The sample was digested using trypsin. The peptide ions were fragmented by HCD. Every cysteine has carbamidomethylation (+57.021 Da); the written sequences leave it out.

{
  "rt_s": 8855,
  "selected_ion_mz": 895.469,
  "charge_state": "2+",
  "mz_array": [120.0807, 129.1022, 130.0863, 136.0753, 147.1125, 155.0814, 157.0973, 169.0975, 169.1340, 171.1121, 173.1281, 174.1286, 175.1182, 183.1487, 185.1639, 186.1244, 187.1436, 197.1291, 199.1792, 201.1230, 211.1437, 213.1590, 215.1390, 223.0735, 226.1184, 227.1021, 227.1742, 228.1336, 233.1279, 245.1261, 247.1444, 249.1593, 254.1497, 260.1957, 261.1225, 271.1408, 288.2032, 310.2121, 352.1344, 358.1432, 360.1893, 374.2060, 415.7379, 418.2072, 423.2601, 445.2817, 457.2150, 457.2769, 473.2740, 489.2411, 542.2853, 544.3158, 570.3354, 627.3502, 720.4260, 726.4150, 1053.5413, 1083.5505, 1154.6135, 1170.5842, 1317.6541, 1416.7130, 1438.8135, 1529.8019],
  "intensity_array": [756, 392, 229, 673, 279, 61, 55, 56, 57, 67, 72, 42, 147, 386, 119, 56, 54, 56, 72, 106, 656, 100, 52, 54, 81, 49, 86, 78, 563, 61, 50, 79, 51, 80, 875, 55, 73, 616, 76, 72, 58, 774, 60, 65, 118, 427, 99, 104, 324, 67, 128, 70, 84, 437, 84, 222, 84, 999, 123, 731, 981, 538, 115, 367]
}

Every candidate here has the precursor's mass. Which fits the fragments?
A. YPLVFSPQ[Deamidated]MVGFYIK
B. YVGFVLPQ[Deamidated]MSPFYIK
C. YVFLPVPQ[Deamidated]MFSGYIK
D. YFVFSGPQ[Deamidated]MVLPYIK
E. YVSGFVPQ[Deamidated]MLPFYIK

A fits best. Matched b and y fragment ions: 13 for A, 4 for B, 4 for C, 3 for D and 4 for E.

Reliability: good, 90%
Marked peaks:
120.0807	F immonium
129.1022	y1-H2O
130.0863	y1-NH3
136.0753	Y immonium
147.1125	y1
157.0973	int VG
183.1487	int PL-CO
185.1639	int LV-CO
211.1437	int PL
213.1590	int LV
227.1021	int PQ[Deamidated]
233.1279	a2
247.1444	int VF
260.1957	y2
261.1225	b2
310.2121	int PLV
358.1432	int PQ[Deamidated]M
374.2060	b3
423.2601	y3
445.2817	a4
457.2769	int PLVF
473.2740	b4
627.3502	y5
726.4150	y6
1083.5505	y9
1170.5842	y10
1317.6541	y11
1416.7130	y12
1529.8019	y13